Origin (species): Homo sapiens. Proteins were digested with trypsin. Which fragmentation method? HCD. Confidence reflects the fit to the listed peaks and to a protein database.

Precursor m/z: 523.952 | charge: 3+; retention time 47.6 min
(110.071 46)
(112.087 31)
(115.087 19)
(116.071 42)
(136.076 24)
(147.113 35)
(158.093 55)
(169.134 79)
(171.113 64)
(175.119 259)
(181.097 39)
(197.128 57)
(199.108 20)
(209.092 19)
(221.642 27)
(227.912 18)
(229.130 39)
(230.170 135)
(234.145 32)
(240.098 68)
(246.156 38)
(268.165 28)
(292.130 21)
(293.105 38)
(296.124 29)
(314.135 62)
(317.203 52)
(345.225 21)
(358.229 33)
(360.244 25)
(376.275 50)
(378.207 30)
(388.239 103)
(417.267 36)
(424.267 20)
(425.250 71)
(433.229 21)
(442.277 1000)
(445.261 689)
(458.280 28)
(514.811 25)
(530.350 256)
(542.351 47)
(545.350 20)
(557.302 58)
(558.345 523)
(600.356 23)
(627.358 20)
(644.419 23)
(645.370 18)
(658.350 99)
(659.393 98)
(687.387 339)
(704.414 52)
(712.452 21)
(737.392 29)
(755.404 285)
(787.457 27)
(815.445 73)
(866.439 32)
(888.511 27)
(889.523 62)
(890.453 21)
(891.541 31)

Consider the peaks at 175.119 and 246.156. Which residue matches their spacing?
The gap amounts to 71.037; the matching residue is alanine (A) at residue mass 71.037.

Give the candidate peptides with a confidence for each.
[+229.1629]-SAGLEQPTDPVAR, 0.99

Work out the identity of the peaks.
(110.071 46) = unknown
(112.087 31) = R-NH3 immonium
(115.087 19) = unknown
(116.071 42) = unknown
(136.076 24) = unknown
(147.113 35) = unknown
(158.093 55) = y(1)-NH3
(169.134 79) = internal-PV-CO
(171.113 64) = internal-GL
(175.119 259) = y(1)
(181.097 39) = internal-PT-H2O
(197.128 57) = internal-PV
(199.108 20) = internal-PT
(209.092 19) = unknown
(221.642 27) = y(4)²⁺
(227.912 18) = unknown
(229.130 39) = y(2)-NH3
(230.170 135) = cleaved tag
(234.145 32) = unknown
(240.098 68) = unknown
(246.156 38) = y(2)
(268.165 28) = internal-PVA
(292.130 21) = unknown
(293.105 38) = unknown
(296.124 29) = internal-PTD-H2O
(314.135 62) = internal-PTD
(317.203 52) = b(1)
(345.225 21) = y(3)
(358.229 33) = unknown
(360.244 25) = a(2)
(376.275 50) = unknown
(378.207 30) = y(7)²⁺
(388.239 103) = b(2)
(417.267 36) = a(3)
(424.267 20) = y(4)-H2O
(425.250 71) = y(4)-NH3
(433.229 21) = y(8)-H2O²⁺
(442.277 1000) = y(4)
(445.261 689) = b(3)
(458.280 28) = unknown
(514.811 25) = unknown
(530.350 256) = a(4)
(542.351 47) = unknown
(545.350 20) = unknown
(557.302 58) = y(5)
(558.345 523) = b(4)
(600.356 23) = unknown
(627.358 20) = unknown
(644.419 23) = unknown
(645.370 18) = unknown
(658.350 99) = y(6)
(659.393 98) = a(5)
(687.387 339) = b(5)
(704.414 52) = unknown
(712.452 21) = unknown
(737.392 29) = y(7)-H2O
(755.404 285) = y(7)
(787.457 27) = a(6)
(815.445 73) = b(6)
(866.439 32) = y(8)-NH3
(888.511 27) = unknown
(889.523 62) = unknown
(890.453 21) = unknown
(891.541 31) = unknown